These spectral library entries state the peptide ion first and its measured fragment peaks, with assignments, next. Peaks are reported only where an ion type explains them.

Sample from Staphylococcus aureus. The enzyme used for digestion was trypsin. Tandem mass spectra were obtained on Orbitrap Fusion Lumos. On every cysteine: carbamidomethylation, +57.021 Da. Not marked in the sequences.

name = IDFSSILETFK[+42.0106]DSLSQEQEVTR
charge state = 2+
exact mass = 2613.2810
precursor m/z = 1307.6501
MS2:
120.081(13.0%) "imm(F)"
175.120(9.3%) "y1"
229.119(9.0%) "b2"
276.169(10.2%) "y2"
532.244(28.2%) "b5-H2O"
550.254(9.0%) "b5"
632.344(19.0%) "y5"
645.329(13.8%) "b6-H2O"
663.337(9.1%) "b6"
761.384(13.1%) "y6"
889.445(11.9%) "y7"
976.478(40.1%) "y8"
1089.562(15.6%) "y9"
1176.595(97.1%) "y10"
1291.623(78.4%) "y11"
1461.730(46.3%) "y12"
1608.799(75.9%) "y13"
1709.839(100.0%) "y14"
1820.878(8.8%) "y15-H2O"
1821.869(16.9%) "y15-NH3"
1838.882(85.7%) "y15"
1951.969(81.5%) "y16"
Confidence in the match: fairly high, 90%

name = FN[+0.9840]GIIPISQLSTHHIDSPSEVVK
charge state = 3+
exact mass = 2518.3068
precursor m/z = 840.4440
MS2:
120.080(5.5%) "imm(F)"
147.113(2.4%) "y1"
211.144(2.3%) "internal IP"
246.180(3.4%) "y2"
286.139(9.9%) "internal N[+0.9840]GI"
320.125(3.3%) "b3"
399.223(5.2%) "internal N[+0.9840]GII"
405.213(16.3%) "a4"
433.208(5.7%) "b4"
658.374(3.7%) "y6"
745.410(5.4%) "y7"
860.438(5.0%) "y8"
973.519(7.2%) "y9"
978.516(3.9%) "y18-H2O²⁺"
1110.573(7.3%) "y10"
1187.097(2.2%) "b22²⁺"
1229.628(7.0%) "y11-H2O"
1348.674(2.7%) "y12"
1435.707(5.4%) "y13"
1763.896(14.8%) "y16"
1974.028(100.0%) "y18"
2087.116(16.0%) "y19"
Confidence in the match: fairly high, 95%

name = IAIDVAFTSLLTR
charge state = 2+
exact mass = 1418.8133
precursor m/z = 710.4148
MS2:
120.080(15.8%) "imm(F)"
157.133(13.8%) "a2"
171.112(4.1%) "internal VA"
173.128(11.0%) "internal SL-CO"
185.127(28.3%) "b2"
201.123(8.6%) "internal SL"
300.155(11.3%) "internal AID"
328.186(9.0%) "internal IDV"
399.225(6.9%) "internal AIDV"
589.366(7.8%) "y5"
690.413(16.4%) "y6"
837.482(64.4%) "y7"
908.518(100.0%) "y8"
1007.583(46.9%) "y9"
1122.614(73.3%) "y10"
1235.698(28.5%) "y11"
1306.729(13.0%) "y12"
Confidence in the match: high, 99%

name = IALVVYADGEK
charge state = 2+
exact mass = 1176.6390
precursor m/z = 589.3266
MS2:
129.102(1.9%) "y1-H2O"
147.113(2.2%) "y1"
157.134(18.1%) "a2"
171.149(1.4%) "internal VV-CO"
185.128(42.1%) "b2"
185.165(14.5%) "internal LV-CO"
199.145(1.4%) "internal VV"
213.160(9.1%) "internal LV"
263.141(1.7%) "internal VY"
276.156(1.5%) "y2"
284.198(7.4%) "internal ALV"
298.213(21.9%) "b3"
312.227(2.7%) "internal LVV"
333.177(18.3%) "y3"
350.135(2.8%) "internal YAD"
369.287(4.9%) "a4"
383.265(3.2%) "internal ALVV"
397.281(3.4%) "b4"
430.198(1.2%) "y4-H2O"
448.205(12.5%) "y4"
519.243(21.8%) "y5"
664.291(2.9%) "y6-H2O"
682.305(51.5%) "y6"
763.367(1.7%) "y7-H2O"
781.373(100.0%) "y7"
880.441(59.8%) "y8"
993.524(51.5%) "y9"
1064.563(29.9%) "y10"
Confidence in the match: high, 99%